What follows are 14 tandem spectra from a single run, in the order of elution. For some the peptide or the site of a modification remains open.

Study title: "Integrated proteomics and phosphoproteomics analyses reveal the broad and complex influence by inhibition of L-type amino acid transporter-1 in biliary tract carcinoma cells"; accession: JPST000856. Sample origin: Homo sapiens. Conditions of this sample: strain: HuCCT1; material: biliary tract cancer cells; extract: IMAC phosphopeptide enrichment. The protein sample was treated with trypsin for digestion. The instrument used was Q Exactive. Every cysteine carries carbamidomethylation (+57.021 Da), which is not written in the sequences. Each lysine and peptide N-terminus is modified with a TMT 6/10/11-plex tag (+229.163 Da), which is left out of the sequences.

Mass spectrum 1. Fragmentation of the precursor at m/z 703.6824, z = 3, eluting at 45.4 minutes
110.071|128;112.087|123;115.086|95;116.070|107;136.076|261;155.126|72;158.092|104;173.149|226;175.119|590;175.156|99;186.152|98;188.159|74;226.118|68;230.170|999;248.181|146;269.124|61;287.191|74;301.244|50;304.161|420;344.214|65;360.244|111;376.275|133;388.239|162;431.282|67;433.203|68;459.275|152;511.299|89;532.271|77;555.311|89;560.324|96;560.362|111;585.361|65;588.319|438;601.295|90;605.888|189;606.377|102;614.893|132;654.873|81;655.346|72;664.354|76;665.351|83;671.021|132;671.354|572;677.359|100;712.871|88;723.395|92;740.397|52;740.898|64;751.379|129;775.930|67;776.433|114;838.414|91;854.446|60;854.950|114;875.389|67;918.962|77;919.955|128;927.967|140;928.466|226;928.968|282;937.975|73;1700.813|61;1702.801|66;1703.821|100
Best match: GTAQ[Deamidated]Y[Phospho]SSQKSVEER, low; alternatively GTAQYSSQKS[Phospho]VEER isolated at M+1, very low; alternatively GTAQYS[Phospho]SQKSVEER isolated at M+1, very low; alternatively GTAQY[Phospho]SSQKSVEER isolated at M+1, very low
Fragment assignments, assuming the first:
mz,ion
230.170,intact tag
175.119,y1
588.319,b4
304.161,y2
136.076,immonium Y
388.239,b2
459.275,b3
671.021,p-H3PO4^3
112.087,immonium R-NH3
360.244,a2
158.092,y1-NH3
560.324,a4
601.295,y5-H2O
532.271,y4
287.191,b1
433.203,y3
431.282,a3

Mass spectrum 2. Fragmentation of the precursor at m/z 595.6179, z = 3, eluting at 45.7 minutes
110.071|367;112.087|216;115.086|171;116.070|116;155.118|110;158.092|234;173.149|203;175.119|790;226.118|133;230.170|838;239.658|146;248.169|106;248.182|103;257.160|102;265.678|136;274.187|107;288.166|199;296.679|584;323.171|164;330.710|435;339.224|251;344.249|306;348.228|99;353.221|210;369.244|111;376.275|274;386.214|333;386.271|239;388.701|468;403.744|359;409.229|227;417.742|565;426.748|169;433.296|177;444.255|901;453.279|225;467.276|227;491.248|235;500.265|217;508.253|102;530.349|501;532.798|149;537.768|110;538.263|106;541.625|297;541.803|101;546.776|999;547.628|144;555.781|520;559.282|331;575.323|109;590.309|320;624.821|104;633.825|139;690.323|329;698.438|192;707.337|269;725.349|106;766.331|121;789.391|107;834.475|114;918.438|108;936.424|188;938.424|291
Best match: RHS[Phospho]LEVMNSM[Oxidation]VR isolated at M+1, moderate; alternatively RHS[Phospho]LEVM[Oxidation]NSMVR isolated at M+1, very low; alternatively RHS[Phospho]LEVM[Oxidation]N[Deamidated]SMVR, very low
Fragment assignments, assuming the first:
mz,ion
444.255,y4-CH4SO
230.170,intact tag
175.119,y1
296.679,b3-H3PO4^2
417.742,b5-H3PO4^2
110.071,immonium H
690.323,b3
386.271,b1
158.092,y1-NH3
467.276,b6-H3PO4^2
112.087,immonium R-NH3
353.221,b4-H3PO4^2
532.798,b7-H3PO4^2
834.475,b5-H3PO4
274.187,y2
257.160,y2-NH3
508.253,y4

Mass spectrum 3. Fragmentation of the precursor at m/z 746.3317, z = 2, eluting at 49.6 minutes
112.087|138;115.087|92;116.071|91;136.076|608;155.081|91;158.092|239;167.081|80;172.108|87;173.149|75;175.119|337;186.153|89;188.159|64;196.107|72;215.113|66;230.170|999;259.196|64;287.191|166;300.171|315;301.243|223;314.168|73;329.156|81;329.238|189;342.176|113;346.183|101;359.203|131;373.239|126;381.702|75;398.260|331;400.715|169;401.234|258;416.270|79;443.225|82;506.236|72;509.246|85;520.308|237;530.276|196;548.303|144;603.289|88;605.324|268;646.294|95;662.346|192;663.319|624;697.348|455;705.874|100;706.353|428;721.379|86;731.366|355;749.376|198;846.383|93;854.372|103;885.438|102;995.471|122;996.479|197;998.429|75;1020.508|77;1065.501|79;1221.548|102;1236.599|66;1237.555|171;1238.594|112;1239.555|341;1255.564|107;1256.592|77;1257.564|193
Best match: GNFGGS[Phospho]PGYGGGR, very high
Calculated mass: 1490.6506 Da
Fragment assignments:
mz,ion
230.170,intact tag
663.319,y7
136.076,immonium Y
697.348,p-H3PO4^2
731.366,b6-H3PO4
175.119,y1
605.324,b4
401.234,b2
158.092,y1-NH3
520.308,a3
662.346,b5
287.191,b1
548.303,b3
112.087,immonium R-NH3
373.239,a2
885.438,b8-H3PO4
346.183,y4
646.294,y7-NH3
846.383,y10-H3PO4
155.081,internal-PG
509.246,y5
329.156,y4-NH3
215.113,y2-NH3
259.196,a1

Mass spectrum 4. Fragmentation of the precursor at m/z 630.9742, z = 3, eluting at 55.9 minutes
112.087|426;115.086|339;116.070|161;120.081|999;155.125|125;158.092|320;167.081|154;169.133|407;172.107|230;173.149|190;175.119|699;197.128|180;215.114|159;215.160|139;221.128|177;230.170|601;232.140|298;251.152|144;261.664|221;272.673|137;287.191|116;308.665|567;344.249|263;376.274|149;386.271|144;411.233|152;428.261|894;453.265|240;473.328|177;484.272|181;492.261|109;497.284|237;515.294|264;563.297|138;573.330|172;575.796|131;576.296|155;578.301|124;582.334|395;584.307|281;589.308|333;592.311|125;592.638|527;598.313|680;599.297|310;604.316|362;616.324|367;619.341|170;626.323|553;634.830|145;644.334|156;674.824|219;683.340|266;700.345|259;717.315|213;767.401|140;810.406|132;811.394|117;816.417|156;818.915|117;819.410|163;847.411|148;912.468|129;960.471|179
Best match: RDN[Deamidated]T[Phospho]FFRESPVGR, high
Calculated mass: 1889.8988 Da
Fragment assignments:
mz,ion
120.081,immonium F
428.261,y4
175.119,y1
598.313,p-H3PO4^3
230.170,intact tag
308.665,b3^2
626.323,y6-H2O
112.087,immonium R-NH3
169.133,internal-PV-CO
616.324,b3
589.308,y10-H3PO4^2
158.092,y1-NH3
599.297,b3-NH3
232.140,y2
683.340,b9-H3PO4^2
515.294,y5
497.284,y5-H2O
484.272,b2-NH3
197.128,internal-PV
215.114,y2-NH3
644.334,y6
411.233,y4-NH3
386.271,b1
251.152,b2^2

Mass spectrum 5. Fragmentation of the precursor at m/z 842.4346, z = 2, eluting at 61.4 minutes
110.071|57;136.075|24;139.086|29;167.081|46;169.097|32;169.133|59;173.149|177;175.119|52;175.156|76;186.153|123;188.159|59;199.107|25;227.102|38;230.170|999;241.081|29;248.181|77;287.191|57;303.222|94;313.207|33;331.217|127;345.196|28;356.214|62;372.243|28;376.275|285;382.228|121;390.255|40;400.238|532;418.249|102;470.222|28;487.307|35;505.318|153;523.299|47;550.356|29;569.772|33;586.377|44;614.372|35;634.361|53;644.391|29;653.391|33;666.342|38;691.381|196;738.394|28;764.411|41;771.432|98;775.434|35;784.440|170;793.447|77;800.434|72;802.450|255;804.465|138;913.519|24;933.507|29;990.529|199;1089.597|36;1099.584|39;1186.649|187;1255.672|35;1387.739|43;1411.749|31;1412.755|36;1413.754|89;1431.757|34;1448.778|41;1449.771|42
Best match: TS[Phospho]PVGEIGEEK, very high
Calculated mass: 1682.8534 Da
Fragment assignments:
mz,ion
230.170,intact tag
400.238,b2-H3PO4
376.275,y1
990.529,y7
691.381,y4
1186.649,y9
505.318,y2
804.465,y5
331.217,b1
303.222,a1
793.447,p-H3PO4^2
634.361,y3
1089.597,y8
1255.672,y10-H3PO4
487.307,y2-H2O
933.507,y6
470.222,a2

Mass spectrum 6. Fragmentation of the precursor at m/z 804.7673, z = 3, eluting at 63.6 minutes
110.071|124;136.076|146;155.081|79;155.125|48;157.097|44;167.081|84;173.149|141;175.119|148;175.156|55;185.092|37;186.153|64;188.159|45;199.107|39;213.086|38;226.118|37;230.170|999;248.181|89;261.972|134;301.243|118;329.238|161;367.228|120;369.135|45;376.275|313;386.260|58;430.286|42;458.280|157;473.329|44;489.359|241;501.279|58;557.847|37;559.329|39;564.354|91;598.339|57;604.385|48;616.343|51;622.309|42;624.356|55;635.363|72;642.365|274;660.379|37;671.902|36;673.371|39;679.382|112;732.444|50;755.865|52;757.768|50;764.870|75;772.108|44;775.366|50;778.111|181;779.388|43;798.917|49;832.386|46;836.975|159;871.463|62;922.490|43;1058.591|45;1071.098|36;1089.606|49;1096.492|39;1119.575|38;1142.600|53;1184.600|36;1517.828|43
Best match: VQ[Deamidated]T[Phospho]TPKVEEEQDLK, high
Calculated mass: 2411.2805 Da
Fragment assignments:
mz,ion
230.170,intact tag
376.275,y1
642.365,b4-H3PO4
489.359,y2
329.238,b1
836.975,y10^2
458.280,b2
301.243,a1
732.444,y4
604.385,y3
772.108,p-H3PO4^3
430.286,a2
1119.575,y7

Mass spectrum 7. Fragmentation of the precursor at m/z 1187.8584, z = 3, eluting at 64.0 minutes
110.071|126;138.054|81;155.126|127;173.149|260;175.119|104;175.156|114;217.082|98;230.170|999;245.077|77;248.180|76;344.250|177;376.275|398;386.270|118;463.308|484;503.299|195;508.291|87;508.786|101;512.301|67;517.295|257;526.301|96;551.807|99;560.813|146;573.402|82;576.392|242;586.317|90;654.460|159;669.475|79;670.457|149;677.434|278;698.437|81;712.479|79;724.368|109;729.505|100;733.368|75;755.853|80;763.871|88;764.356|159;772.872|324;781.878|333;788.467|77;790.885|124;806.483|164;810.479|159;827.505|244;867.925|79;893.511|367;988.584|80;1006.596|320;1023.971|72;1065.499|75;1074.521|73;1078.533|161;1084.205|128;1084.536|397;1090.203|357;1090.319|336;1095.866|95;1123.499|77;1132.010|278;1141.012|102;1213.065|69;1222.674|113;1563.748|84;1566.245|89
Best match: RGLRDSHS[Phospho]SEEDEAS[Phospho]S[Phospho]QTDLSQTISK, very low; alternatively RGLRDS[Phospho]HSSEEDEAS[Phospho]S[Phospho]QTDLSQTISK, very low; alternatively RGLRDSHS[Phospho]SEEDEAS[Phospho]SQT[Phospho]DLSQTISK, very low; alternatively RGLRDS[Phospho]HSSEEDEAS[Phospho]SQT[Phospho]DLSQTISK, very low
The site of the modification is ambiguous.
Fragment assignments, assuming the first:
mz,ion
230.170,intact tag
463.308,y2
376.275,y1
677.434,y4
517.295,b7-H2O^2
827.505,b5
576.392,y3
810.479,b5-NH3
560.813,b8-H3PO4^2
110.071,immonium H
790.885,b12-H3PO4^2
386.270,b1
526.301,b7^2
988.584,y7-NH3
712.479,b4
788.467,y5-NH3
1123.499,y18-H3PO4^2
733.368,b11-H3PO4^2

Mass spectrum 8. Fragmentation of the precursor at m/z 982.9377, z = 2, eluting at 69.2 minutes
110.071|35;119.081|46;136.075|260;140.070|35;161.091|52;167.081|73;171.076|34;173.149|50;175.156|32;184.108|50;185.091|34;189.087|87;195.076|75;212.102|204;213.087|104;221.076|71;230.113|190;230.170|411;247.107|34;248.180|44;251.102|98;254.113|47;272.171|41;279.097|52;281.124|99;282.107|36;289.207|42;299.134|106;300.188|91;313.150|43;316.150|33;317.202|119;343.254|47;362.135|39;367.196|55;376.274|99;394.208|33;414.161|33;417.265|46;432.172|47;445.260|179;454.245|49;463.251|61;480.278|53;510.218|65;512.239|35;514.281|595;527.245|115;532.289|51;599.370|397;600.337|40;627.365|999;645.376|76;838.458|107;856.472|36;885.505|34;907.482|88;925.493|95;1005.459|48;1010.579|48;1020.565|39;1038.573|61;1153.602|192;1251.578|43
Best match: SQSLPNS[Phospho]LDYTQTSD, low; alternatively SQS[Phospho]LPNSLDYTQTSD, very low
The site of the modification is ambiguous.
Fragment assignments, assuming the first:
mz,ion
627.365,b4-H2O
514.281,b3-H2O
230.170,intact tag
136.075,immonium Y
212.102,internal-PN
1153.602,b9-H3PO4
230.113,internal-TQ
445.260,b2
317.202,b1
838.458,b6-H2O
251.102,internal-DY-CO
925.493,b7-H3PO4
189.087,internal-TS
645.376,b4
221.076,y2
1038.573,b8-H3PO4
279.097,internal-DY
161.091,internal-TS-CO
532.289,b3
184.108,internal-PN-CO
1005.459,b7-H2O
432.172,y4-H2O
417.265,a2
1251.578,b9
289.207,a1
856.472,b6
171.076,internal-TS-H2O

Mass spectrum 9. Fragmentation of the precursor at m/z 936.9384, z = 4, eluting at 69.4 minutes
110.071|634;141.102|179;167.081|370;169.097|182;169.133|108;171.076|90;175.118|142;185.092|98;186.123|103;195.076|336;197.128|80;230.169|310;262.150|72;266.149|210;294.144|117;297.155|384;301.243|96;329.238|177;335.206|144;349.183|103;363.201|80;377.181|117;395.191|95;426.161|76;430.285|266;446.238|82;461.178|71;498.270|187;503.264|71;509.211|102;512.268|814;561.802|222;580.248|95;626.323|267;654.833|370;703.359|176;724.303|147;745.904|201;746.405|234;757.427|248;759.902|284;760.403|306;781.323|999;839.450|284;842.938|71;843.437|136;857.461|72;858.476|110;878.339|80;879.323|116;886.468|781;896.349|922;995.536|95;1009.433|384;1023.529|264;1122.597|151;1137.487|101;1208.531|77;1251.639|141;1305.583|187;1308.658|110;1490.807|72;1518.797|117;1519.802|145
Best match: VTPTEEHVEGPLPS[Phospho]PVTNGTSPAQLN[Deamidated]GGSACSSR isolated at M+1, high
Calculated mass: 3742.7349 Da
Fragment assignments:
mz,ion
781.323,y8
896.349,y9
512.268,b7^2
886.468,b6
110.071,immonium H
297.155,internal-PAQ
1009.433,y10
654.833,b10^2
167.081,internal-SP-H2O
230.169,intact tag
760.403,b12^2 13C
759.902,b12^2
626.323,b9^2
430.285,b2
1023.529,b7
757.427,b5
561.802,b8^2
1305.583,y13
169.097,internal-PA
141.102,internal-PA-CO
329.238,b1
703.359,b11^2
1122.597,b8
724.303,y7
1519.802,b12 13C
175.118,y1
1251.639,b9
843.437,b14-H3PO4^2 13C
1518.797,b12
879.323,y9-NH3
858.476,a6
1308.658,b10
169.133,internal-PV-CO
349.183,y3
509.211,y4
1137.487,y11
185.092,internal-SP
301.243,a1
995.536,a7
580.248,y5
197.128,internal-PV
878.339,y9-H2O
1208.531,y12
262.150,y2
1490.807,a12
503.264,b7-H2O^2
461.178,internal-PS[Phospho]PV
842.938,b14-H3PO4^2

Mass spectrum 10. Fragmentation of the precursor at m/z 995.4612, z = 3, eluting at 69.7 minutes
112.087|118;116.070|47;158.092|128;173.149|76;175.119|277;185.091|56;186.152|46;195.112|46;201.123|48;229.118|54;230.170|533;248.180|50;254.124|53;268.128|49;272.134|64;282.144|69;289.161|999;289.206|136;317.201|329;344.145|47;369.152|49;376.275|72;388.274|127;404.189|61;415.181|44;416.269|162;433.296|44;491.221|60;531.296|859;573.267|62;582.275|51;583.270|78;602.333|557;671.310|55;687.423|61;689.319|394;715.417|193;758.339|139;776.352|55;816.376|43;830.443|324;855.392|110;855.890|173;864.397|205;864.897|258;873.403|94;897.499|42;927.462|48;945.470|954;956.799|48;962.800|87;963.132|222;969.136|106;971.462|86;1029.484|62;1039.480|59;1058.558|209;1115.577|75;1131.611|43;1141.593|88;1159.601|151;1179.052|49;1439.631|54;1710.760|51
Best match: SVDALDDLTPPSTAESGSRS[Phospho]PTSN[Deamidated]GGR, high
Calculated mass: 2983.3611 Da
Fragment assignments:
mz,ion
289.161,y3
945.470,b7
531.296,b3
602.333,b4
230.170,intact tag
689.319,y7
317.201,b1
830.443,b6
175.119,y1
864.897,y18-H3PO4^2 13C
963.132,p-H3PO4^3 13C
1058.558,b8
864.397,y18-H3PO4^2
715.417,b5
416.269,b2
1159.601,b9
758.339,y8-H3PO4
289.206,a1
158.092,y1-NH3
388.274,a2
112.087,immonium R-NH3
1141.593,b9-H2O
962.800,p-H3PO4^3
971.462,y20-H3PO4^2
583.270,internal-PPSTAE
282.144,internal-PPS
272.134,y3-NH3
573.267,y12-H3PO4^2
687.423,a5
404.189,y4
491.221,y5
185.091,internal-PS
671.310,y7-H2O
229.118,internal-LD
201.123,internal-LD-CO
927.462,b7-H2O
344.145,internal-LDD
195.112,internal-PP
415.181,internal-DALD
1131.611,a9

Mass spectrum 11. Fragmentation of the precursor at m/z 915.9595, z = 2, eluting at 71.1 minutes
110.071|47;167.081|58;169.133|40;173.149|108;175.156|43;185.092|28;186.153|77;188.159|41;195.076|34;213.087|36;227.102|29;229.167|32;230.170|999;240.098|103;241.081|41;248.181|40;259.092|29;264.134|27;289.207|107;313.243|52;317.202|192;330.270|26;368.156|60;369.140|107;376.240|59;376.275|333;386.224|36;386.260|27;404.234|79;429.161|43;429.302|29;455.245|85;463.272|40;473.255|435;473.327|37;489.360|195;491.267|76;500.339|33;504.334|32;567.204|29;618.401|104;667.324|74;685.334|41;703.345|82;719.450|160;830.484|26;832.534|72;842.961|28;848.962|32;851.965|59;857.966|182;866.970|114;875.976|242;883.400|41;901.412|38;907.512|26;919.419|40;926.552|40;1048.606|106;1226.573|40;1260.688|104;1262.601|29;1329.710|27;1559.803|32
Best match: SSS[Phospho]PDSEITELK, high; alternatively SSSPDS[Phospho]EITELK, very low
The site of the modification is ambiguous.
Calculated mass: 1829.9065 Da
Fragment assignments, assuming the first:
mz,ion
230.170,intact tag
473.255,b3-H3PO4
376.275,y1
489.360,y2
317.202,b1
719.450,y4
866.970,p-H3PO4^2
289.207,a1
1048.606,y7
618.401,y3
1260.688,y9
404.234,b2
832.534,y5
376.240,a2
429.161,internal-PDSE
685.334,b5-H3PO4
901.412,b7-H3PO4
386.224,b2-H2O
1329.710,y10-H3PO4

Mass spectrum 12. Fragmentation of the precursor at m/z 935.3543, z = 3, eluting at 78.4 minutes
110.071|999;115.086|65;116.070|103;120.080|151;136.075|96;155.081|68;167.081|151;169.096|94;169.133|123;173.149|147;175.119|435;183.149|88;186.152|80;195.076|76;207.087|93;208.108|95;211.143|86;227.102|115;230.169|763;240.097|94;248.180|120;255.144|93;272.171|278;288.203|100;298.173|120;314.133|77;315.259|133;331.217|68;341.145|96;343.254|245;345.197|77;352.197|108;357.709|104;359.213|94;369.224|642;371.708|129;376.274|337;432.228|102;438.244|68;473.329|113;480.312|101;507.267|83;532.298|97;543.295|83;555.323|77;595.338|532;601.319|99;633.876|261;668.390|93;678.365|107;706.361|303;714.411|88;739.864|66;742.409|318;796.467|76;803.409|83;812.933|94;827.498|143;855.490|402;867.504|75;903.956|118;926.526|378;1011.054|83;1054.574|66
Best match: LHDFLAHSSEES[Phospho]EET[Phospho]S[Phospho]S[Phospho]PPR, very low; alternatively LHDFLAHS[Phospho]SEES[Phospho]EETS[Phospho]S[Phospho]PPR, very low; alternatively LHDFLAHSS[Phospho]EES[Phospho]EETS[Phospho]S[Phospho]PPR, very low; alternatively LHDFLAHS[Phospho]S[Phospho]EESEETS[Phospho]S[Phospho]PPR, very low
The site of the modification is ambiguous.
Fragment assignments, assuming the first:
mz,ion
110.071,immonium H
230.169,intact tag
369.224,y3
595.338,b3
175.119,y1
855.490,b5
926.526,b6
742.409,b4
272.171,y2
343.254,b1
120.080,immonium F
827.498,a5
315.259,a1
371.708,b4^2
298.173,b3^2
352.197,y3-NH3
480.312,b2
532.298,b7^2
255.144,y2-NH3
714.411,a4
438.244,y4-H3PO4

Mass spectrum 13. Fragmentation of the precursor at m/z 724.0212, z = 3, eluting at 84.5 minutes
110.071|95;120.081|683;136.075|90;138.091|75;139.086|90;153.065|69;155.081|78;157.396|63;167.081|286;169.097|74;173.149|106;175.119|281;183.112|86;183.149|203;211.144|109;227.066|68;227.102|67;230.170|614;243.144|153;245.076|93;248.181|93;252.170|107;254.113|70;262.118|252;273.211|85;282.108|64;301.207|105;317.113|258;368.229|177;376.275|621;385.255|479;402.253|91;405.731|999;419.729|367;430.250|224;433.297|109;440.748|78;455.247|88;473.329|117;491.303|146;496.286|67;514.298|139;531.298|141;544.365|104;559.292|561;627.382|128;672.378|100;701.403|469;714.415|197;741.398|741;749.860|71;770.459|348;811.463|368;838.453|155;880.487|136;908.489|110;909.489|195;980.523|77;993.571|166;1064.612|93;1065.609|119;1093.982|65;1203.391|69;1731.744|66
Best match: AEELS[Phospho]PAALS[Phospho]PSLEPIR isolated at M+1, very high
Calculated mass: 2168.0370 Da
Fragment assignments:
mz,ion
741.398,b5-H3PO4
230.170,intact tag
559.292,b3
385.255,y3
811.463,y7
175.119,y1
430.250,b2
714.415,y6
909.489,b7-H3PO4
368.229,y3-NH3
993.571,y9-H3PO4
838.453,b6-H3PO4
531.298,a3
514.298,y4
880.487,y8-H3PO4
627.382,y5
1065.609,y10-H3PO4 13C
301.207,b1
672.378,b4
1064.612,y10-H3PO4
402.253,a2
273.211,a1
440.748,y8-H3PO4^2
980.523,b8-H3PO4
496.286,y4-H2O

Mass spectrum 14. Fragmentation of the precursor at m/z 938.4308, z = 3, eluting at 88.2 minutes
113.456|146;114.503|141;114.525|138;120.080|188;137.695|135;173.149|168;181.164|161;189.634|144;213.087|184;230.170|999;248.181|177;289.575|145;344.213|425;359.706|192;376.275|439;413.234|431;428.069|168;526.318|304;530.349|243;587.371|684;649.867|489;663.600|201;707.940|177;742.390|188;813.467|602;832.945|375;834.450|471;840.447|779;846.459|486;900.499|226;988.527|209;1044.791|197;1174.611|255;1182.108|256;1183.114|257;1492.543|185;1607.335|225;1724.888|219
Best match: NS[Phospho]LESIS[Phospho]S[Phospho]IDRELSPEGPGK, low; alternatively NS[Phospho]LES[Phospho]ISS[Phospho]IDRELSPEGPGK, very low; alternatively NS[Phospho]LES[Phospho]IS[Phospho]SIDRELSPEGPGK, very low; alternatively NSLES[Phospho]IS[Phospho]S[Phospho]IDRELSPEGPGK, very low
The site of the modification is ambiguous.
Fragment assignments, assuming the first:
mz,ion
230.170,intact tag
587.371,y4
813.467,y6
649.867,y10^2
376.275,y1
413.234,b2-H3PO4
344.213,b1
526.318,b3-H3PO4
530.349,y3
900.499,y7
742.390,b5-H3PO4